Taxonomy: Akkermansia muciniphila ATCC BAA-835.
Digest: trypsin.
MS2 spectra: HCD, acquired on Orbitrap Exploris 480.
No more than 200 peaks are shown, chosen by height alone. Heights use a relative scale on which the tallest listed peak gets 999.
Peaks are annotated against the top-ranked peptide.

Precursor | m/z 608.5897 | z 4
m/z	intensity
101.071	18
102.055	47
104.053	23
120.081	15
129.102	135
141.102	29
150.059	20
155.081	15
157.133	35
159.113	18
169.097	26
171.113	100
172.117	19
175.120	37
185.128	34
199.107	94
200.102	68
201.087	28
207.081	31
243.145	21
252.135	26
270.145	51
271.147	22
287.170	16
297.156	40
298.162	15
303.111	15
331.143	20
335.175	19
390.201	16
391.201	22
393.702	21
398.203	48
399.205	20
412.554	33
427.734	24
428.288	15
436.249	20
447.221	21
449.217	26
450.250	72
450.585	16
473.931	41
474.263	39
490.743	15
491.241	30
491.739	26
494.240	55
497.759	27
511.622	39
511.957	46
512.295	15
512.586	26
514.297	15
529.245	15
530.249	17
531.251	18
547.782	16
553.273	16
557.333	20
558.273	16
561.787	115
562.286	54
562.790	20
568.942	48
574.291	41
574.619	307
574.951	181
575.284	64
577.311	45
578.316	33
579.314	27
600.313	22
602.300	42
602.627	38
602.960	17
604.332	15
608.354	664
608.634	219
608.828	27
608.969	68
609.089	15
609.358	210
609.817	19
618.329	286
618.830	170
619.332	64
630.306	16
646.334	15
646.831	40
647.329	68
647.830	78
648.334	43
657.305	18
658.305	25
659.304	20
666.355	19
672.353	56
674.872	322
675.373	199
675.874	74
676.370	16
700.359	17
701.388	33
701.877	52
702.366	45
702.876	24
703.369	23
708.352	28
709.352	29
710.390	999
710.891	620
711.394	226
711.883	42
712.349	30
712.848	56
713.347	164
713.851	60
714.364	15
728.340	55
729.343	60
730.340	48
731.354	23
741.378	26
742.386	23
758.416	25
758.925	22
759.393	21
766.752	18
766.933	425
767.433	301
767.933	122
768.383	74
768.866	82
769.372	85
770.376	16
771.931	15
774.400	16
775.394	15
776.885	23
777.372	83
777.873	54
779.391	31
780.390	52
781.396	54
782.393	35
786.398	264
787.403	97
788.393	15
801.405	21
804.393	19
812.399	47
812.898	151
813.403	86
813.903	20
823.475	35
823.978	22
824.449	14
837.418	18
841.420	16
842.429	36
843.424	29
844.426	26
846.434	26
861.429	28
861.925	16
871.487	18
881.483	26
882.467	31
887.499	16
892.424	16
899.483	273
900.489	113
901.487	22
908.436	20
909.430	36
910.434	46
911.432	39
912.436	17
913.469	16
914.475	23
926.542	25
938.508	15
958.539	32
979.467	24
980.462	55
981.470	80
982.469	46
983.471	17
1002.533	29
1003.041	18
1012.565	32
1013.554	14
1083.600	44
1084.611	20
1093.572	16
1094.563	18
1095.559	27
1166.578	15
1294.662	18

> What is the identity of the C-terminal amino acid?
That is arginine (R).

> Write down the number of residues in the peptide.
21 residues long.

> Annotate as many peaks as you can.
y1 +R at 175.120, y4 +MTS at 494.240, y8(2+) at 497.759, y9(2+) +Q at 561.787, y10(2+) +L at 618.329, y10(3+) at 412.554, y11(2+) +I at 674.872, y12(2+) +A at 710.390, y12(3+) at 473.931, y13(2+) +L at 766.933, y13(3+) at 511.622, y14(2+) +L at 823.475, y17(2+) +EDN at 1002.533, b4 at 428.288, b5 +E at 557.333, b6 +D at 672.353, b7 +N at 786.398, b7(2+) at 393.702, b8 +L at 899.483, b8(2+) at 450.250, b9 +L at 1012.565, b10 +A at 1083.600, y9-17(2+) at 553.273, y11-17(2+) at 666.355, y12-18(2+) at 701.388, y12-17(2+) at 701.877, y13-17(2+) at 758.416, y15-18(2+) at 871.487, b7-18 at 768.383, b7-17 at 769.372, b8-18 at 881.483, b8-17 at 882.467, prec-17(4+) at 604.332, internal LA-28 at 157.133, internal LA at 185.128, immonium Q at 101.071, immonium E at 102.055, immonium M at 104.053, y12(3+) M+1 at 474.263, y13(3+) M+1 at 511.957, y13(3+) M+2 at 512.295, y9(2+) M+1 at 562.286, y9(2+) M+2 at 562.790, y10(2+) M+1 at 618.830, y10(2+) M+2 at 619.332, y11(2+) M+1 at 675.373, y11(2+) M+2 at 675.874, y11(2+) M+3 at 676.370, y12(2+) M+1 at 710.891, y12(2+) M+2 at 711.394, y13(2+) M+1 at 767.433, y13(2+) M+2 at 767.933, b7-17 M+1 at 770.376, b7 M+1 at 787.403, y14(2+) M+1 at 823.978, b8 M+1 at 900.489, b8 M+2 at 901.487, y17(2+) M+1 at 1003.041, b10 M+1 at 1084.611

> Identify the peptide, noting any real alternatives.
1) KLSVEDNLLAILQTRKDMTSR [99%]
Likely interfering peptide: TPAQMGAALAEAMKNKGM [z=3] - y1 at 150.059, b2 at 199.107, y2 at 207.081, b3 at 270.145, y3 at 335.175, b4 at 398.203, y4 at 449.217, b5 at 529.245, y5 at 577.311, b7 at 657.305, y6 at 708.352, b8 at 728.340, y7 at 779.391, b9 at 841.420, y8 at 908.436, y9 at 979.467